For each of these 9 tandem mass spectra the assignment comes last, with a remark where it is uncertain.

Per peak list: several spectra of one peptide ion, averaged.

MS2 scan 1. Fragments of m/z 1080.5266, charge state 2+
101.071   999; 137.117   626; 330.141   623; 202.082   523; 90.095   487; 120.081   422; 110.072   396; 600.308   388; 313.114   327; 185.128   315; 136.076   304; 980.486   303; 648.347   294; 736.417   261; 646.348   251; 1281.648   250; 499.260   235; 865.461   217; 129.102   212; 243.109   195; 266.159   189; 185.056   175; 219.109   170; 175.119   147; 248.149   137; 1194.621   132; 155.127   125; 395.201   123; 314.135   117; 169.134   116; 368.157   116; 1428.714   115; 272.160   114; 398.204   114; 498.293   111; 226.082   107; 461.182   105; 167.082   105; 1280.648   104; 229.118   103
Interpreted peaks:
mz,ion
101.071,Imm-Q
120.081,Imm-F
137.117,y1-18
155.127,y1
185.056,b2-17
202.082,b2
229.118,internal-ID
243.109,internal-NQ
266.159,y2-18
272.160,internal-TGL
313.114,b3-17
330.141,b3
395.201,y3-17
461.182,b4
499.260,y4
600.308,y5
736.417,y6
865.461,y7
980.486,y8
1194.621,y10
1281.648,y11
1428.714,y12
Top hit: SNQMTGLFSTIDEK[Label:13C(6)15N(2)]TSQEK[Label:13C(6)15N(2)]
Match confidence: 0.99
Modified residues: a heavy SILAC label on K14 and a heavy SILAC label on K19
Chemical formula: C77[13C]12H146N20[15N]4O35S
Protein's organism: Escherichia coli
Stretches of unproven order: S1-N2, T5-L7, T10-I11, S16-E18

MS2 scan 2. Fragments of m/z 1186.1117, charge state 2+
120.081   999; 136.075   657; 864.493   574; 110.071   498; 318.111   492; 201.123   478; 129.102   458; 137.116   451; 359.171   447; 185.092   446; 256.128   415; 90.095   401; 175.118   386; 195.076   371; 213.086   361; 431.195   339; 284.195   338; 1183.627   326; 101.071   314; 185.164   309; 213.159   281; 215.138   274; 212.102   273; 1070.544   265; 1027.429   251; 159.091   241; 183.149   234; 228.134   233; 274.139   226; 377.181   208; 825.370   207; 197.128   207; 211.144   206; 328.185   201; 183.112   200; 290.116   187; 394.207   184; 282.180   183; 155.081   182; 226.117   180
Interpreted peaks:
mz,ion
101.071,Imm-Q
185.092,b2-18
256.128,b3-18
274.139,b3
284.195,y2
1070.544,y11
1183.627,y12
Top hit: TTALLTDMNQVLASSAGNAVEVR[Label:13C(6)15N(4)]
Match confidence: 0.60

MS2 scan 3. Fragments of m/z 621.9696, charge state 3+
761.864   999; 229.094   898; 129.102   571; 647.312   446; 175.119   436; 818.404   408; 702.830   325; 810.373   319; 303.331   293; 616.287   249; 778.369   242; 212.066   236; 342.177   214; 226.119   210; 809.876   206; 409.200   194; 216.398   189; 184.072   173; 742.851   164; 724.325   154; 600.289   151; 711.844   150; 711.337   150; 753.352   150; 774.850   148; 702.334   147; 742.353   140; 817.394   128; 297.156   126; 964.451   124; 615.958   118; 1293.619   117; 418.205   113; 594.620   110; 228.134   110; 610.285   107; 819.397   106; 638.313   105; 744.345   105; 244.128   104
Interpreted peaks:
mz,ion
175.119,y1
212.066,b2-17
228.134,internal-NI
229.094,b2
342.177,b3
409.200,y6-18^2+
418.205,y3
616.287,p-17^3+
638.313,y11-18^2+
647.312,y11^2+
702.334,y12-18^2+
702.830,y12-17^2+
711.337,y12^2+
711.844,y12^2+ isotope
753.352,y13-17^2+
761.864,y13^2+
817.394,y6-18
818.404,y14^2+
964.451,y7
1293.619,y11
Top hit: NNITQGSGKEWS[Oxidation]KQDR
Match confidence: 0.90
Modified residues: oxidation on S12
Chemical formula: C76H122N26O29
Stretches of unproven order: G6-K9, E10-K13, Q14-D15

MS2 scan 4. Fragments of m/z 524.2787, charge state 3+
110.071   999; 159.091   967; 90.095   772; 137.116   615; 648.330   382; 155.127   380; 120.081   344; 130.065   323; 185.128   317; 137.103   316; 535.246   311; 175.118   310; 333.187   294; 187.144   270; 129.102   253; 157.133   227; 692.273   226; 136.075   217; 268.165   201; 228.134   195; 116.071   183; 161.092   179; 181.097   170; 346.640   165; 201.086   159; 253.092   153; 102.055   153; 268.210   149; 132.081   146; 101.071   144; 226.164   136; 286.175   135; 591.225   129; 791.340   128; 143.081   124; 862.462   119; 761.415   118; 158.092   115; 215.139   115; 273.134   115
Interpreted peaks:
mz,ion
110.071,Imm-H
137.116,y1-18
155.127,y1
159.091,Imm-W
161.092,a2
268.210,y2
346.640,b6^2+
692.273,b6
791.340,b7
Top hit: TSNHHDVVLNWLK[Label:13C(6)15N(2)]
Match confidence: 0.90
Modified residues: a heavy SILAC label on K13
Chemical formula: C64[13C]6H107N19[15N]2O20
Protein's organism: Escherichia coli
Stretches of unproven order: T1-D6, V8-W11

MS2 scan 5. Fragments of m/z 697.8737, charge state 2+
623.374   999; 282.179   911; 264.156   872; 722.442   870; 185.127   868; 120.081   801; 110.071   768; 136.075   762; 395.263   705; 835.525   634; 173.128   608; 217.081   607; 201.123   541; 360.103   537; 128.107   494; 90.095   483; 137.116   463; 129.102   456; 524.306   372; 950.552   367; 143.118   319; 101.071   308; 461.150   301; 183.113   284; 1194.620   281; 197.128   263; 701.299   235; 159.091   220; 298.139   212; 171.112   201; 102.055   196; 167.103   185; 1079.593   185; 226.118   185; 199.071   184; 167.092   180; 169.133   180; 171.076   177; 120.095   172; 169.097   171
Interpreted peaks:
mz,ion
102.055,Imm-E
173.128,a2
183.113,b2-18
185.127,y1
199.071,internal-TD-18
201.123,b2
217.081,internal-TD
282.179,y2
298.139,b3-18
360.103,internal-DED
395.263,y3
461.150,internal-TDED
524.306,y4
623.374,y5
722.442,y6
835.525,y7
950.552,y8
1079.593,y9
1194.620,y10
Top hit: VTDEDLVVEIPR[Label:13C(6)15N(4)]
Match confidence: 0.99
Modified residues: a heavy SILAC label on R12
Chemical formula: C54[13C]6H101N11[15N]4O22
Protein's organism: Escherichia coli
Stretches of unproven order: V1-T2

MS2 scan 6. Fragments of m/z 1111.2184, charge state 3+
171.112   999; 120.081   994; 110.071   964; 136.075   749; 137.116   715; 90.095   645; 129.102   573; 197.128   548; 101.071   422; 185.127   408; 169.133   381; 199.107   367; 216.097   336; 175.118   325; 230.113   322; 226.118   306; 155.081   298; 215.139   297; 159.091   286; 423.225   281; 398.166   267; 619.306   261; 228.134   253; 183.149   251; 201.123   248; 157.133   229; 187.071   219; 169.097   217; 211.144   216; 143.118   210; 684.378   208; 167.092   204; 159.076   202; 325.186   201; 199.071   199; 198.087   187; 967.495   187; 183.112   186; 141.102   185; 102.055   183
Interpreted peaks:
mz,ion
101.071,Imm-Q
102.055,Imm-E
110.071,Imm-H
136.075,Imm-Y
137.116,y1-18
171.112,a2
199.107,b2
226.118,internal-PGA
398.166,internal-PGAGD
423.225,y3
Top hit: TPPGAGDEIQLTDAIDMLIEK[Label:13C(6)15N(2)]ETVEAYHMK[Label:13C(6)15N(2)]
Match confidence: 0.60

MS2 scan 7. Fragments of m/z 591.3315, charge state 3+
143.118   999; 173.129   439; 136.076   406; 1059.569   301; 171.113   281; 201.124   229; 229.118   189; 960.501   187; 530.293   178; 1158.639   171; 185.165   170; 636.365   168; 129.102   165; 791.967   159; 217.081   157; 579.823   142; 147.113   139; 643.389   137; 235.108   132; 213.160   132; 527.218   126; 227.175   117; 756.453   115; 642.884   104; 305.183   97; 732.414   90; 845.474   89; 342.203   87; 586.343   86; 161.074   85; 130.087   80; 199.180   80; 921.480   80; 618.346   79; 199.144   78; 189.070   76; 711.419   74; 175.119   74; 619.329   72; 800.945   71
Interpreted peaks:
mz,ion
129.102,y1-18
130.087,y1-17
143.118,a2
147.113,y1
171.113,b2
305.183,y3
342.203,internal-DIL
619.329,y5
732.414,y6
Top hit: GITDILVVDNLK[Propionamide]DGTK
Match confidence: 0.90
Modified residues: propionamide on K12
Chemical formula: C77H134N20O27
Protein's organism: Escherichia coli
Stretches of unproven order: G1-I2, T3-N10, K12-D13, G14-T15

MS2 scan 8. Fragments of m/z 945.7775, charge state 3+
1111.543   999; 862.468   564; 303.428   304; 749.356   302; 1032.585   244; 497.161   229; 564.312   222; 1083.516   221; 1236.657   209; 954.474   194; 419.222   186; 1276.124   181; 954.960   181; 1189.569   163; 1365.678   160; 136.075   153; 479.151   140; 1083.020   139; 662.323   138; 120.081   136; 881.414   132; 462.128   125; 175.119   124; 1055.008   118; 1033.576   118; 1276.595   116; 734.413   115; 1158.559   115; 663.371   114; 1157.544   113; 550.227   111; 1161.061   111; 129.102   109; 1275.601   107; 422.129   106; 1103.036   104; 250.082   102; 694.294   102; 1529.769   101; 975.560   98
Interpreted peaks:
mz,ion
120.081,Imm-F
136.075,Imm-Y
175.119,y1
497.161,b5-18
564.312,y5
663.371,y6
734.413,y7
862.468,y9
954.474,y18^2+
954.960,y18^2+ isotope
975.560,y10
1032.585,y11
1033.576,y11 isotope
1083.020,y21^2+
1083.516,y21^2+ isotope
1103.036,y22-17^2+
1111.543,y22^2+
1161.061,y23^2+
1189.569,y24^2+
1236.657,y13
1275.601,y26^2+
1276.124,y26^2+ isotope
1365.678,y14
Top hit: [Carbamyl]-QNGDGVGGSITYDYEGFGIGAAVSSSKR
Match confidence: 0.99
Modified residues: carbamylation on the N-terminus
Chemical formula: C120H183N35O45
Stretches of unproven order: Q1-N2, G3-D4, G8-I10, T11-Y14, G16-F17, G20-A21, S24-K27

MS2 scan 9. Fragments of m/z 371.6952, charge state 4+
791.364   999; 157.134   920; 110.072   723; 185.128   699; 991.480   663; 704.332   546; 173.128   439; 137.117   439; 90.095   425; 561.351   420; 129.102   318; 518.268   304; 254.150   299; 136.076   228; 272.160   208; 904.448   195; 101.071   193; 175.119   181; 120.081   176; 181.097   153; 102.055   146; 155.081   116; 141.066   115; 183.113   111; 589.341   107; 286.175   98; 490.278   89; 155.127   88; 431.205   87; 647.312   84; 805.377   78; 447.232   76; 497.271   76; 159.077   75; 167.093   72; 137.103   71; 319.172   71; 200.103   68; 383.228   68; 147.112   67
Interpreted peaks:
mz,ion
101.071,Imm-Q
102.055,Imm-E
175.119,y1
254.150,internal-AIS-18
272.160,internal-AIS
319.172,y3
447.232,y4
518.268,y5
647.312,y6
704.332,y7
791.364,y8
904.448,y9
991.480,y10
Top hit: DGK[Label:13C(6)15N(2)]AISLSGEAQSGR
Match confidence: 0.99
Modified residues: a heavy SILAC label on K3
Chemical formula: C53[13C]6H102N18[15N]2O24
Protein's organism: Escherichia coli
Stretches of unproven order: D1-I5, S13-G14

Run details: The origin of the sample is Escherichia coli. The fragmentation method was HCD.